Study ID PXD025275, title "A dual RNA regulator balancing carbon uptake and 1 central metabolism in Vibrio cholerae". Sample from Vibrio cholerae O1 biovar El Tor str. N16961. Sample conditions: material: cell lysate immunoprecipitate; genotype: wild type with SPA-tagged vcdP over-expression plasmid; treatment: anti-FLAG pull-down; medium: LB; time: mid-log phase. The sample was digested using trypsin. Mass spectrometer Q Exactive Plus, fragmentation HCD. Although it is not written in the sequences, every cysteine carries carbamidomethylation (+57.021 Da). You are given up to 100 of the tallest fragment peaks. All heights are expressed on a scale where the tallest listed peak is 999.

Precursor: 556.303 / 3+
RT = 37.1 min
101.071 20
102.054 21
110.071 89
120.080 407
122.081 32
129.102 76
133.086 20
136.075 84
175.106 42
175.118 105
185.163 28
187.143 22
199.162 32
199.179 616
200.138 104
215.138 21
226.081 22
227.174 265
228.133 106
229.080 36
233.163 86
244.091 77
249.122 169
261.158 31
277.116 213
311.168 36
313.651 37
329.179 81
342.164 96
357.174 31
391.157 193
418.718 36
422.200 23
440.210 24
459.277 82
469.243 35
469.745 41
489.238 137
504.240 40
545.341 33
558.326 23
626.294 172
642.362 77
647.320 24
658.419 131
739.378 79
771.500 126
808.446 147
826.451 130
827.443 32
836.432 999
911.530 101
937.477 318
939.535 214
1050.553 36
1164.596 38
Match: ILFENLTPLHANER [99%]
Formula: C75H119N21O22 | Calculated monoisotopic mass: 1665.8839 Da | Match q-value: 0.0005 | From protein: Transcription termination factor Rho (rho, Q9KV50) | Taxon: Vibrio cholerae
Peak identities: {"102.054": "Imm-E", "110.071": "Imm-H", "120.080": "Imm-F", "175.118": "y1", "187.143": "internal-LT-CO", "199.179": "a2", "200.138": "internal-NL-CO", "215.138": "internal-LT", "226.081": "internal-EN-H2O", "227.174": "b2", "228.133": "internal-NL", "233.163": "internal-LF-CO", "244.091": "internal-EN", "249.122": "internal-FE-CO", "261.158": "internal-LF", "277.116": "internal-FE", "311.168": "internal-NLT-H2O", "313.651": "y5++", "329.179": "internal-NLT", "357.174": "internal-ENL", "391.157": "internal-FEN", "418.718": "y7++", "469.243": "y8++", "469.745": "y8++ 13C", "489.238": "y4", "504.240": "internal-LFEN", "626.294": "y5", "647.320": "y11++", "739.378": "y6", "836.432": "y7", "937.477": "y8", "1050.553": "y9", "1164.596": "y10"}